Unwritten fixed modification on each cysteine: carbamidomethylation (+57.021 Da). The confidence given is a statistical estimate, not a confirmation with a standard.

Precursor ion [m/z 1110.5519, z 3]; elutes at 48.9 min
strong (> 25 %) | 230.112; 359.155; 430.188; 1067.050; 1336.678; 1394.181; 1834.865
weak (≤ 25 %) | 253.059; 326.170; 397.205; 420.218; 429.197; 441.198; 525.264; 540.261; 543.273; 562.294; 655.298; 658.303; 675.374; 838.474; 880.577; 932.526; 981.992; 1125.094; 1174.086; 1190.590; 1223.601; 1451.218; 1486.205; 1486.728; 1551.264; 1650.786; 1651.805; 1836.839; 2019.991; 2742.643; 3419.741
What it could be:
- TQEALDPEVVDLGKPSPYAEEESGILAASASR (very high, 99%)
Chemical formula: C143H229N37O54; Monoisotopic mass: 3328.6311 Da; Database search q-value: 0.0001; Source protein: protein-serine/threonine phosphatase (TGGT1_270320, A0A125YP66); Location: 69-100; Precursor neutral mass: 3328.634 Da; Residues the ladder does not order: T1-Q2, P7-V9, V10-D11, P15-S16, P17-E20, E21-I25, S29-R32
Ion assignments: {"b2": 230.112, "internal LDP": 326.170, "b3": 359.155, "internal ALDP": 397.205, "y4": 420.218, "internal EALD": 429.197, "b4": 430.188, "internal DPEV": 441.198, "b5-H2O": 525.264, "internal PEVVD": 540.261, "b5": 543.273, "y6": 562.294, "b6": 658.303, "y7": 675.374, "y19^2": 981.992, "y21^2": 1067.050, "y23^2": 1174.086, "y12": 1190.590, "y26^2": 1336.678, "y27^2": 1394.181, "y16": 1650.786, "y18": 1834.865, "y20": 2019.991}

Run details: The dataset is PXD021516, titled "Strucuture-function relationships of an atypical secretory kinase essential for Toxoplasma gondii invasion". The biological material was derived from Toxoplasma gondii GT1. Protein cleavage by trypsin. Instrument = Q Exactive Plus.